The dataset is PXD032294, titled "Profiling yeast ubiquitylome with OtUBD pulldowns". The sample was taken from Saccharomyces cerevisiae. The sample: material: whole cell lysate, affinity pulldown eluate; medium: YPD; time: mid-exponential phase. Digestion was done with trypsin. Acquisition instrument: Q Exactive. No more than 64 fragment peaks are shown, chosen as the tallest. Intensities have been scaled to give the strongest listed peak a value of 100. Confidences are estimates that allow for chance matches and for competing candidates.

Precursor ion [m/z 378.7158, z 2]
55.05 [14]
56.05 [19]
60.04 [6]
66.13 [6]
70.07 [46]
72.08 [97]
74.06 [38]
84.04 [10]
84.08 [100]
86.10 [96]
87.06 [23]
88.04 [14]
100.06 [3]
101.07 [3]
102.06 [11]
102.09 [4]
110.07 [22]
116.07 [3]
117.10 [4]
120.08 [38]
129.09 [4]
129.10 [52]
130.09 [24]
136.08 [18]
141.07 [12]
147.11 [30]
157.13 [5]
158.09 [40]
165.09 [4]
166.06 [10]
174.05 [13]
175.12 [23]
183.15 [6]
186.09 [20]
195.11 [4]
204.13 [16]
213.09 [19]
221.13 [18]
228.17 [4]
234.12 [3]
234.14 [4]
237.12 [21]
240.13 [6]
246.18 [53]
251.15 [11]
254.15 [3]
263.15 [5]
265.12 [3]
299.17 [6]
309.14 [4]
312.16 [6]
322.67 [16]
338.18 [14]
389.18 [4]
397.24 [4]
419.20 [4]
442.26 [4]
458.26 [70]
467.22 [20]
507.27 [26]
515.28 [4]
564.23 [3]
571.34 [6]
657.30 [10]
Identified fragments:
y1+ +K 147.11
y2+ +V 246.18
y4+ +PD 458.26
y5+ +L 571.34
b2+ +NA 186.09
b3+ +L 299.17
y1-H2O+ 129.10
y1-NH3+ 130.09
y2-H2O+ 228.17
a1+ 87.06
a2+ 158.09
internal-PD 213.09
internal-PDV 312.16
imm. P 70.07
imm. V 72.08
imm. K-NH3 84.08
imm. L/I 86.10
imm. D 88.04
Possible peptides: {"NALPDVK": 0.85}
Elemental formula: C33H57N9O11
Error: -0.9 ppm
Cleavages seen: 4 of 6
Order not fixed by the main ion series: N1-A2, P4-D5